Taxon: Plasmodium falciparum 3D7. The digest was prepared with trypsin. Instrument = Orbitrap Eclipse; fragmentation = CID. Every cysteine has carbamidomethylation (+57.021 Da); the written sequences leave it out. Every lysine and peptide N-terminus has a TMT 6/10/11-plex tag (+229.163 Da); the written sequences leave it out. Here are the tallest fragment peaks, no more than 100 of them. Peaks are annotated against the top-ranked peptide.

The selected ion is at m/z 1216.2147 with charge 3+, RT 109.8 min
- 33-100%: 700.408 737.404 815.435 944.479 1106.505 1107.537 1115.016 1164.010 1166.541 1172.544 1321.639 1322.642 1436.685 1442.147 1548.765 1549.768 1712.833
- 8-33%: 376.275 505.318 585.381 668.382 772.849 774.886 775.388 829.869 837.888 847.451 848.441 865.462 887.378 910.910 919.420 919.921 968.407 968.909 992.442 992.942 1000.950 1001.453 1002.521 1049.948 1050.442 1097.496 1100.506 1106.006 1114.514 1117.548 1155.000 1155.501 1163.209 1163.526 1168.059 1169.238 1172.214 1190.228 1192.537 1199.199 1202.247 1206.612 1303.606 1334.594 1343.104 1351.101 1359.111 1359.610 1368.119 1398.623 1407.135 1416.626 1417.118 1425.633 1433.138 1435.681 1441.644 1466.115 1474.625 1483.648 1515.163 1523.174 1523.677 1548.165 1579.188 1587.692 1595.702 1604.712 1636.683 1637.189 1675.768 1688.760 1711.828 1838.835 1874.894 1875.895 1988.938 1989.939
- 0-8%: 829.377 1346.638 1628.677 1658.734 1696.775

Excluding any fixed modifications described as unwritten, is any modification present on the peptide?
Yes. On the peptide: phosphorylation on S22.

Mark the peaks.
[(376.275, "y1 +K"), (505.318, "y2 +E"), (668.382, "y3 +Y"), (1100.506, "y6 +HQS[+79.9663]"), (968.407, "y13²⁺"), (1049.948, "y14²⁺ +Y"), (585.381, "b3 +ILE"), (700.408, "b4 +D"), (815.435, "b5 +D"), (944.479, "b6 +E"), (1107.537, "b7 +Y"), (1206.612, "b8 +V"), (1321.639, "b9 +D"), (1435.681, "b10 +N"), (1548.765, "b11 +I"), (1711.828, "b12 +Y"), (1874.894, "b13 +Y"), (1988.938, "b14 +N"), (737.404, "y4-H3PO4"), (865.462, "y5-H3PO4"), (1002.521, "y6-H3PO4"), (1117.548, "y7-H3PO4"), (837.888, "y12-H3PO4²⁺"), (919.420, "y13-H3PO4²⁺"), (1000.950, "y14-H3PO4²⁺"), (1114.514, "y16-H3PO4²⁺"), (1155.000, "y16-NH3²⁺"), (919.921, "y13-H3PO4²⁺+i"), (968.909, "y13²⁺+i"), (1001.453, "y14-H3PO4²⁺+i"), (1050.442, "y14²⁺+i"), (1115.016, "y16-H3PO4²⁺+i"), (1155.501, "y16-NH3²⁺+i"), (1322.642, "b9+i"), (1436.685, "b10+i"), (1549.768, "b11+i"), (1712.833, "b12+i"), (1875.895, "b13+i"), (1989.939, "b14+i")]

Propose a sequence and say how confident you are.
{"ILEDDEYVDNIYYNNTNNDHQS[+79.9663]YEK": "99%"}

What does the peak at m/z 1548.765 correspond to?
m/z 1548.765: b11, the first 11 residues (ILEDDEYVDNI), charge 1+.

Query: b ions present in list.
b3, b4, b5, b6, b7, b8, b9, b10, b11, b12, b13 and b14.

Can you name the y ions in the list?
y1, y2, y3, y6, y13 and y14.